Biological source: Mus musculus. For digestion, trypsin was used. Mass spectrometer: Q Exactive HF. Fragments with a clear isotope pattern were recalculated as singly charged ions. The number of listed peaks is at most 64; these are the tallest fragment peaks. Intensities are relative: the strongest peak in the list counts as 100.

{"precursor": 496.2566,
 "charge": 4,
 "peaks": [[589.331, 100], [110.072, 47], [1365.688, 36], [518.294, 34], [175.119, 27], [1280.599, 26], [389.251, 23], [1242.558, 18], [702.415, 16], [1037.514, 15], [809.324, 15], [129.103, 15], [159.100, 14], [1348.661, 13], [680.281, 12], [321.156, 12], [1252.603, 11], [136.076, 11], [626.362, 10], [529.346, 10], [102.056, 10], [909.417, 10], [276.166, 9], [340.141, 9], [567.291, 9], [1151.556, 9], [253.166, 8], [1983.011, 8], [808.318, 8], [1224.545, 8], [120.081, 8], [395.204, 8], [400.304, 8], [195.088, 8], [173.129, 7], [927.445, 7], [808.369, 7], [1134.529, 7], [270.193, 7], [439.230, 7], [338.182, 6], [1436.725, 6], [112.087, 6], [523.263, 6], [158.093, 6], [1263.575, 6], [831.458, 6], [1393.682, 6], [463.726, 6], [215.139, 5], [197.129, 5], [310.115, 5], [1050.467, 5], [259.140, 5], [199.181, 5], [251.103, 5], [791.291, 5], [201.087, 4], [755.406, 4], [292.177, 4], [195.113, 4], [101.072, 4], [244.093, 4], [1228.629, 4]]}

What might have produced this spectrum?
{"HGDNLRDTKNEIAELTR": "very strong"}

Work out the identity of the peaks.
175.119 = y1 +R; 276.166 = y2 +T; 389.251 = y3 +L; 518.294 = y4 +E; 589.331 = y5 +A; 702.415 = y6 +I; 831.458 = y7 +E; 195.088 = b2 +HG; 310.115 = b3 +D; 808.369 = b7; 909.417 = b8 +T; 1037.514 = b9 +K; 1151.556 = b10 +N; 1280.599 = b11 +E; 1393.682 = b12 +I; 158.093 = y1-NH3; 259.140 = y2-NH3; 1134.529 = b10-NH3; 1263.575 = b11-NH3; 1252.603 = a11; 1365.688 = a12; 197.129 = int LT-H2O; 201.087 = int AE; 215.139 = int LT; 244.093 = int NE; 270.193 = int LR; 102.056 = imm E; 110.072 = imm H; 112.087 = imm R-NH3

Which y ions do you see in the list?
y1, y2, y3, y4, y5, y6 and y7.

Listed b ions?
b2, b3, b7, b8, b9, b10, b11 and b12.

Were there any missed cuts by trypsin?
2, after R6 and K9.